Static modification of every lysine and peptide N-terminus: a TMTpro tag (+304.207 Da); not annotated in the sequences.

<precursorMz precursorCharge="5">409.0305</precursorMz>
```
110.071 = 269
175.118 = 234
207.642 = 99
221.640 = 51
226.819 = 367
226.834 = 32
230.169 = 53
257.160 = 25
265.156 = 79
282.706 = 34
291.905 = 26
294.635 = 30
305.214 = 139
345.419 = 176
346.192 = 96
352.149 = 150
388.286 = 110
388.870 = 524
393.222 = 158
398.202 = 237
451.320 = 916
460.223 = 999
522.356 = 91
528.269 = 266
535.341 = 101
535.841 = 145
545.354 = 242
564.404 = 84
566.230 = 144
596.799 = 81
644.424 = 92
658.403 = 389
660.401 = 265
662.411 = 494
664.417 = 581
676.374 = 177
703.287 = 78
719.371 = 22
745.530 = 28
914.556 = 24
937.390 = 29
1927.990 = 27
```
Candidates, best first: {"HSFHAGNHADVLK": 0.99}
PTMs: only the fixed ones
Calculated monoisotopic mass: 2040.1150 Da
Precursor error: +0.5 ppm
Explained intensity: 41%
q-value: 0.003
Observed mass: 2040.116 Da
Peak annotations: imm. H 110.071; b1^2 221.640; b2^2 265.156; y2^2 282.706; intact tag 305.214; b8^3 398.202; y1 451.320; b10^3 460.223; b7^2 528.269; y2 564.404; b8^2 596.799; b3 676.374

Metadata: Cleaved with trypsin. The instrument was Orbitrap Fusion Lumos.